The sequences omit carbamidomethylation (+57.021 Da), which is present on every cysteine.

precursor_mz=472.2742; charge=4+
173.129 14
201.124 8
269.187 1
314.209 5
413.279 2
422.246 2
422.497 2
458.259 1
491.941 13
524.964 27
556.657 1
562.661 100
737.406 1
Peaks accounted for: a2 (173.129), b2 (201.124), b3 (314.209), b4 (413.279), y15++++ (422.246), y15++++ isotope (422.497), y12+++ (458.259), y13+++ (491.941), y14+++ (524.964), y15+++ (562.661), y13++ (737.406)
Possible sequences:
* SLLVTELGSSRKPETLR 90%
PTMs: none | Explained intensity: 99% | Cleavages seen: 4 of 16 | From protein: Inositol monophosphatase 1 (Impa1, O55023) | Neutral mass: 1885.068 Da

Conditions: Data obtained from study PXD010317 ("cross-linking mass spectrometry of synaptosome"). Sample species: Mus musculus. Recorded for this sample: run type: fraction series; strain: C57BL/6; material: cerebellum; extract: synaptosome fraction; treatment: DSSO cross-linking; fraction: SCX fraction 19. The protease used was trypsin. Run on LTQ Orbitrap Elite, fragmented with CID.